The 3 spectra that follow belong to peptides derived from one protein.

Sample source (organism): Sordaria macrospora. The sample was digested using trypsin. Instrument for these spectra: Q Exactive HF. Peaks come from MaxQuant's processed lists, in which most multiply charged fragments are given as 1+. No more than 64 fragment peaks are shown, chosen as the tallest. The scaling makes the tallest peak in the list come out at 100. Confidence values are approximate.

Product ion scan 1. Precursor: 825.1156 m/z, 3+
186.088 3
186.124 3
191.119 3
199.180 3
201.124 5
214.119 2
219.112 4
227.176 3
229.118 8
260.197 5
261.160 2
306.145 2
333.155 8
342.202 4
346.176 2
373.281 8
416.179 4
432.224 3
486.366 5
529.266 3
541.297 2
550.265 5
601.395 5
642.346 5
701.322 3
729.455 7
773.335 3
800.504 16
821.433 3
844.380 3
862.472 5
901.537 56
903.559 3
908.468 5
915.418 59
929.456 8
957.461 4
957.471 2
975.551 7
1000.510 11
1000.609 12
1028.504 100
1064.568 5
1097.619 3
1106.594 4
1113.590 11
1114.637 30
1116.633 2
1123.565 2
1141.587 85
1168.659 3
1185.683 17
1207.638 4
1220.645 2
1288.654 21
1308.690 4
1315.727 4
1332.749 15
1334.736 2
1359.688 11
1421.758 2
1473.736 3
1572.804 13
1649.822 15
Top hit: AAGDRTEVDLIFANVTAQDILLK (prob. 99%)
Marked peaks:
260.197 → y_2 +LK
373.281 → y_3 +L
486.366 → y_4 +I
601.395 → y_5 +D
729.455 → y_6 +Q
901.537 → y_8 +TA
1000.609 → y_9 +V
1185.683 → y_11 +AN
1332.749 → y_12 +F
701.322 → b_7
915.418 → b_9 +VD
1028.504 → b_10 +L
1141.587 → b_11 +I
1288.654 → b_12 +F
1359.688 → b_13 +A
1473.736 → b_14 +N
1572.804 → b_15 +V
1097.619 → y_10-NH3
1168.659 → y_11-NH3
1315.727 → y_12-NH3
1000.510 → a_10
1113.590 → a_11
186.088 → int AN
186.124 → int NV-CO
191.119 → int FA-CO
199.180 → int LI-CO
201.124 → int VT
214.119 → int NV
219.112 → int FA
227.176 → int LI
229.118 → int EV
261.160 → int IF
333.155 → int FAN
342.202 → int DLI
416.179 → int TAQD
432.224 → int FANV

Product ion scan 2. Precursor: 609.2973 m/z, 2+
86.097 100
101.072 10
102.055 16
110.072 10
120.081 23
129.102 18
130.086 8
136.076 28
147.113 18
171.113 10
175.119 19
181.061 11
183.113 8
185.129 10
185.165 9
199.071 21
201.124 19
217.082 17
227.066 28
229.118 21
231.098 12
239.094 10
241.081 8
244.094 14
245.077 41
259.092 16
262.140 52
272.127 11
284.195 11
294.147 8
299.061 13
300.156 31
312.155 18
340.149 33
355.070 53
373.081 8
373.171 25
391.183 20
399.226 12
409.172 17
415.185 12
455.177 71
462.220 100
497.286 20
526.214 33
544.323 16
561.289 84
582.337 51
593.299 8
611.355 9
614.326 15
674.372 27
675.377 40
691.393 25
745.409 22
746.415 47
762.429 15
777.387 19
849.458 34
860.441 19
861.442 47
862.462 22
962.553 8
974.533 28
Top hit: EDLDALVAEDK (prob. 99%)
Marked peaks:
147.113 → y_1 +K
262.140 → y_2 +D
391.183 → y_3 +E
462.220 → y_4 +A
561.289 → y_5 +V
674.372 → y_6 +L
745.409 → y_7 +A
860.441 → y_8 +D
245.077 → b_2 +ED
129.102 → y_1-H2O
130.086 → y_1-NH3
373.171 → y_3-H2O
227.066 → b_2-H2O
340.149 → b_3-H2O
455.177 → b_4-H2O
526.214 → b_5-H2O
102.055 → a_1
217.082 → a_2
171.113 → int VA
185.129 → int AL
201.124 → int DL-CO
229.118 → int DL
284.195 → int ALV
300.156 → int LDA
399.226 → int DALV
415.185 → int DLDA
86.097 → imm(L/I)

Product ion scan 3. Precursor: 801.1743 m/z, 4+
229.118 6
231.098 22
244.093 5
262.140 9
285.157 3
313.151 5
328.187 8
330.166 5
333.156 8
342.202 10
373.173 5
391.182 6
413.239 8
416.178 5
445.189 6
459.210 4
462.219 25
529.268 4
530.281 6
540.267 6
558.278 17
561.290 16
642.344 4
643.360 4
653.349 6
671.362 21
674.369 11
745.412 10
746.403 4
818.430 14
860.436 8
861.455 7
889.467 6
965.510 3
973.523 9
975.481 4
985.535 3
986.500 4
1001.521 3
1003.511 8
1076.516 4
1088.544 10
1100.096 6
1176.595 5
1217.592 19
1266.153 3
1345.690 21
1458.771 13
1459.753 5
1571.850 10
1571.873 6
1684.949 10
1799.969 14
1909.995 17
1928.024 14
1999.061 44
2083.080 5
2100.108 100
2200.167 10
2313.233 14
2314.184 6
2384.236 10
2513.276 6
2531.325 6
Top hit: TEVDLIFANVTAQDILLKEDLDALVAEDK (prob. 99%)
Marked peaks:
262.140 → y_2 +DK
391.182 → y_3 +E
462.219 → y_4 +A
561.290 → y_5 +V
674.369 → y_6 +L
745.412 → y_7 +A
860.436 → y_8 +D
973.523 → y_9 +L
1088.544 → y_10 +D
1217.592 → y_11 +E
1345.690 → y_12 +K
1458.771 → y_13 +L
1571.850 → y_14 +L
1684.949 → y_15 +I
1799.969 → y_16 +D
1928.024 → y_17 +Q
1999.061 → y_18 +A
2100.108 → y_19 +T
1100.096 → y_20^2 +V
2313.233 → y_21 +N
2384.236 → y_22 +A
2531.325 → y_23 +F
1266.153 → y_23^2
231.098 → b_2 +TE
330.166 → b_3 +V
445.189 → b_4 +D
558.278 → b_5 +L
671.362 → b_6 +I
818.430 → b_7 +F
889.467 → b_8 +A
1003.511 → b_9 +N
373.173 → y_3-H2O
1909.995 → y_17-H2O
2083.080 → y_19-NH3
540.267 → b_5-H2O
653.349 → b_6-H2O
530.281 → a_5
229.118 → int EV
244.093 → int QD
285.157 → int ANV
328.187 → int VDL
333.156 → int FAN
342.202 → int DLI
413.239 → int LDAL
416.178 → int TAQD

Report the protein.
NADH-cytochrome b5 reductase (SMACR_08879, A0A8S9A0G8).

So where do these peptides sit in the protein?
AAGDRTEVDLIFANVTAQDILLK (200-222), TEVDLIFANVTAQDILLKEDLDALVAEDK (205-233), EDLDALVAEDK (223-233).

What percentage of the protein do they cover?
Coverage 11% (34/310 residues).